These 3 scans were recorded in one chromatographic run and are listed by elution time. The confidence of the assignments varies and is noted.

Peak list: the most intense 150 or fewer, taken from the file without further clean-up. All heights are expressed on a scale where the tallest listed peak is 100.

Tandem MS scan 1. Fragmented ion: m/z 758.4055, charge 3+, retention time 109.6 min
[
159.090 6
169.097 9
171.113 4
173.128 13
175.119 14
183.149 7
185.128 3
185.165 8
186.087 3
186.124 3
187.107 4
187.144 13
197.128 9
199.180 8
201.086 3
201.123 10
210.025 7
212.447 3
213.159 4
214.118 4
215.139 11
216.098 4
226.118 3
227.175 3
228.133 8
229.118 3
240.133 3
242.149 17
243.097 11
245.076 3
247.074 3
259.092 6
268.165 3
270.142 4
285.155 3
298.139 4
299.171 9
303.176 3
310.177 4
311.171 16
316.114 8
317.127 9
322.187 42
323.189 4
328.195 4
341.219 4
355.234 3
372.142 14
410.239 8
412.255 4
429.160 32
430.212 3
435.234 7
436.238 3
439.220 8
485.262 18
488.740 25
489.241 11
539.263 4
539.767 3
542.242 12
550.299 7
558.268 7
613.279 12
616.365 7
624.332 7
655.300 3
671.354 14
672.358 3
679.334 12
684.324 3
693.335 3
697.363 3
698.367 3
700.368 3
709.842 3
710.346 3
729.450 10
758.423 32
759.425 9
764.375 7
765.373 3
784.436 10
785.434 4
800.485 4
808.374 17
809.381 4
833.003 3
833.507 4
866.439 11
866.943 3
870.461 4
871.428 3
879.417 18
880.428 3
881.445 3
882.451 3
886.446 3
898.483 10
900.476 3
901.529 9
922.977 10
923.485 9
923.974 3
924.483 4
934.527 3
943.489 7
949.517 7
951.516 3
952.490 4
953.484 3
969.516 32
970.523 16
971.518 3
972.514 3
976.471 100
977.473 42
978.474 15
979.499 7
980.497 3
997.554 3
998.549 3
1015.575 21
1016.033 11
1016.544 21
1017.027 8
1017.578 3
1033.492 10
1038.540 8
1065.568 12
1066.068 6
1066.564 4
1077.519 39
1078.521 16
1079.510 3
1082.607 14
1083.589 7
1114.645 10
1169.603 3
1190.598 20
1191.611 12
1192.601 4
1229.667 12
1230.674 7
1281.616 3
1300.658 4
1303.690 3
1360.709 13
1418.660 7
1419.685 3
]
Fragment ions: 175.12 -> y1; 322.19 -> y2; 550.30 -> y4; 679.33 -> y5; 808.37 -> y6; 879.42 -> y7; 976.47 -> y8; 488.74 -> y8++; 1077.52 -> y9; 539.26 -> y9++; 1190.60 -> y10; 1303.69 -> y11; 317.13 -> b3; 430.21 -> b4; 558.27 -> b5; 671.35 -> b6; 784.44 -> b7; 898.48 -> b8; 969.52 -> b9; 1082.61 -> b10; 881.45 -> b8-NH3; 951.52 -> b9-H2O; 952.49 -> b9-NH3; 1065.57 -> b10-NH3; 169.10 -> internal-PA; 185.13 -> internal-AL; 186.09 -> internal-NA; 187.14 -> internal-IT-CO; 197.13 -> internal-IT-H2O; 199.18 -> internal-LI-CO; 201.09 -> internal-AE; 201.12 -> internal-LD-CO; 215.14 -> internal-IT; 227.18 -> internal-LI; 228.13 -> internal-IN; 229.12 -> internal-LD; 242.15 -> internal-LQ; 259.09 -> internal-EE; 270.14 -> internal-TPA; 298.14 -> internal-PAE; 299.17 -> internal-INA; 341.22 -> internal-LIN; 355.23 -> internal-LQL; 412.26 -> internal-LINA; 323.19 -> y2 13C; 489.24 -> y8++ 13C; 539.77 -> y9++ 13C; 672.36 -> b6 13C; 785.43 -> b7 13C; 809.38 -> y6 13C; 880.43 -> y7 13C; 882.45 -> b8-NH3 13C; 970.52 -> b9 13C; 977.47 -> y8 13C; 978.47 -> y8 13C2; 1066.56 -> b10-NH3 13C; 1078.52 -> y9 13C; 1191.61 -> y10 13C
Assignment: VGC[+57.0215]LQLINALITPAEELDFR with an M+1 precursor
ID confidence: 0.90
Close rivals: n/a
Molecular formula: C101H166N26O31S; Taxon: Homo sapiens

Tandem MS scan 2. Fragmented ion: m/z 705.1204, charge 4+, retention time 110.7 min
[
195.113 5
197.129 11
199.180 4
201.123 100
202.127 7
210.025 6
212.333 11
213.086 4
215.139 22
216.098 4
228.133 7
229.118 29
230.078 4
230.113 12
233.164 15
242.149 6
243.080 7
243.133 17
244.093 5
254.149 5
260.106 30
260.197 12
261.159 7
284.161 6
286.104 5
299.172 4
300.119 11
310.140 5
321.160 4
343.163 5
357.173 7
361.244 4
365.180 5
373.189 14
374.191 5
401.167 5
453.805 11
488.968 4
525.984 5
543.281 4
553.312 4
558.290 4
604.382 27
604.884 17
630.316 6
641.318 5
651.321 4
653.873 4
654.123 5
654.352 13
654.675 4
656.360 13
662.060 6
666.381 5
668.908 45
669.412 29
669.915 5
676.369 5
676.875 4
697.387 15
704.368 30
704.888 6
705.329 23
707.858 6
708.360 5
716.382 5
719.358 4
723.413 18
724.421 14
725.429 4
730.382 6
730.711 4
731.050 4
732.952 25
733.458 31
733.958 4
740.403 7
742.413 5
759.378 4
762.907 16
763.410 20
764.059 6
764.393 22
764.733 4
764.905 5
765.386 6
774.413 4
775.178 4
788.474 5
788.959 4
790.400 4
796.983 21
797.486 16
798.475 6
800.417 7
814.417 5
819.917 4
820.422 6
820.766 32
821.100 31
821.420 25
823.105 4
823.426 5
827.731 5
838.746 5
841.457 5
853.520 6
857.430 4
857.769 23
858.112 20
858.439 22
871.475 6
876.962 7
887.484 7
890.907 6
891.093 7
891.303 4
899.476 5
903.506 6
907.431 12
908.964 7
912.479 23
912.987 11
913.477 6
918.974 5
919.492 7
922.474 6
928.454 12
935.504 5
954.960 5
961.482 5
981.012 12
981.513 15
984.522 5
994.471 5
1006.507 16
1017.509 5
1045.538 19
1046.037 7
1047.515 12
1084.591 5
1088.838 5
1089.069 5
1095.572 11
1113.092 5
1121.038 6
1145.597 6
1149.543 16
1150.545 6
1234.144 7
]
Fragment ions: 260.20 -> y2; 361.24 -> y3; 762.91 -> y13++; 820.42 -> y14++; 876.96 -> y15++; 912.48 -> y16++; 981.01 -> y17++; 654.35 -> y17+++; 1045.54 -> y18++; 730.38 -> y19+++; 1145.60 -> y20++; 764.06 -> y20+++; 820.77 -> y22+++; 229.12 -> b2; 357.17 -> b3; 1047.52 -> b10-NH3; 201.12 -> a2; 299.17 -> internal-LQG; 202.13 -> a2 13C; 730.71 -> y19+++ 13C; 731.05 -> y19+++ 13C2; 763.41 -> y13++ 13C; 764.39 -> y20+++ 13C; 764.73 -> y20+++ 13C2; 821.10 -> y22+++ 13C; 912.99 -> y16++ 13C; 981.51 -> y17++ 13C; 1046.04 -> y18++ 13C
Assignment: DLQGLTVEHAIDSFREGETMILTLK with an M+1 precursor
ID confidence: 0.90
Close rivals: n/a
Molecular formula: C123H202N32O41S; Taxon: Homo sapiens

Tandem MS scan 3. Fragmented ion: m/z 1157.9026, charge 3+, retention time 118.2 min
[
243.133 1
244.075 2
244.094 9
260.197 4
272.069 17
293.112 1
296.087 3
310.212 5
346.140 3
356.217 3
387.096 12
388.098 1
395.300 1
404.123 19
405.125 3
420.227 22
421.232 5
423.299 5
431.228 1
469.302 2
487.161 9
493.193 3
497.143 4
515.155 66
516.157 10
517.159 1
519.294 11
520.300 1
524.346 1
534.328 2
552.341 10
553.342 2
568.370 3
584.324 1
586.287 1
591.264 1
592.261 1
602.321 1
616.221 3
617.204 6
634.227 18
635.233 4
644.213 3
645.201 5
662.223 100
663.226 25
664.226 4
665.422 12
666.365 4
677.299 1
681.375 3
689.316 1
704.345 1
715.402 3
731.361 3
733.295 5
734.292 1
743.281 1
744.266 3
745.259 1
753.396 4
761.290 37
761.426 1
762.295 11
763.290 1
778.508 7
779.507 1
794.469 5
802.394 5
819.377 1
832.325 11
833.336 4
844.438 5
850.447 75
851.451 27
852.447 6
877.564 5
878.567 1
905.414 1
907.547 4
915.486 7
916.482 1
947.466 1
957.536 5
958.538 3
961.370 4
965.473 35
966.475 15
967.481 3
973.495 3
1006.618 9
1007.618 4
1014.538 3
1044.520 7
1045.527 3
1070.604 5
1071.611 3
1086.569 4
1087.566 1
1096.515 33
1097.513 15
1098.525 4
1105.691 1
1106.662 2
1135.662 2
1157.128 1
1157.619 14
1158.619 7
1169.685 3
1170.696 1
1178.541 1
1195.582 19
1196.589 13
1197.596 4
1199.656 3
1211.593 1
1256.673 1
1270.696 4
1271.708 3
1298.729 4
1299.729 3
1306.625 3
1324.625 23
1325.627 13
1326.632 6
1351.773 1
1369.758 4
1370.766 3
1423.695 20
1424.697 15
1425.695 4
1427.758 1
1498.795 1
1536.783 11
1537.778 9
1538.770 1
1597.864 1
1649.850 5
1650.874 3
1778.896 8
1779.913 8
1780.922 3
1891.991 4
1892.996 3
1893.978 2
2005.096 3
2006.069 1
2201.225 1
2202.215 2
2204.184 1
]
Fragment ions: 260.20 -> y2; 420.23 -> y3; 519.29 -> y4; 666.37 -> y5; 753.40 -> y6; 850.45 -> y7; 965.47 -> y8; 1096.52 -> y9; 1195.58 -> y10; 1324.63 -> y11; 1423.70 -> y12; 1536.78 -> y13; 1649.85 -> y14; 1778.90 -> y15; 1891.99 -> y16; 404.12 -> b3; 947.47 -> y8-H2O; 1306.63 -> y11-H2O; 272.07 -> b2-NH3; 387.10 -> b3-NH3; 515.16 -> b4-NH3; 662.22 -> b5-NH3; 761.29 -> b6-NH3; 832.33 -> b7-NH3; 961.37 -> b8-NH3; 243.13 -> internal-IE; 244.09 -> internal-DQ; 293.11 -> internal-EY; 310.21 -> internal-PVL; 356.22 -> internal-LIE; 423.30 -> internal-PVLI; 431.23 -> internal-PSFV; 469.30 -> internal-LIEI; 493.19 -> internal-AEYE; 552.34 -> internal-PVLIE; 665.42 -> internal-PVLIEI; 704.35 -> internal-PSFVC[+57.0215]L; 388.10 -> b3-NH3 13C; 405.13 -> b3 13C; 421.23 -> y3 13C; 516.16 -> b4-NH3 13C; 517.16 -> b4-NH3 13C2; 520.30 -> y4 13C; 553.34 -> internal-PVLIE 13C; 663.23 -> b5-NH3 13C; 664.23 -> b5-NH3 13C2; 762.30 -> b6-NH3 13C; 851.45 -> y7 13C; 852.45 -> y7 13C2; 966.48 -> y8 13C; 967.48 -> y8 13C2; 1097.51 -> y9 13C; 1098.53 -> y9 13C2; 1196.59 -> y10 13C; 1197.60 -> y10 13C2; 1325.63 -> y11 13C; 1326.63 -> y11 13C2; 1424.70 -> y12 13C; 1425.70 -> y12 13C2; 1537.78 -> y13 13C; 1538.77 -> y13 13C2; 1779.91 -> y15 13C; 1780.92 -> y15 13C2; 1893.00 -> y16 13C
Assignment: QC[+57.0215]DQFVAEYEPVLIEILVEVMDPSFVC[+57.0215]LK with an M+1 precursor
ID confidence: 0.80
Close rivals: Q[+0.9840]C[+57.0215]DQFVAEYEPVLIEILVEVMDPSFVC[+57.0215]LK 0.05
Taxon: Homo sapiens

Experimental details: organism=Homo sapiens. Sample conditions: material: lung tissue; clinical group: lung adenocarcinoma tumor; method: nanoLC-MS/MS, Q Exactive Plus, data-dependent, label-free. The digestion used trypsin. Precursor fragmentation: HCD.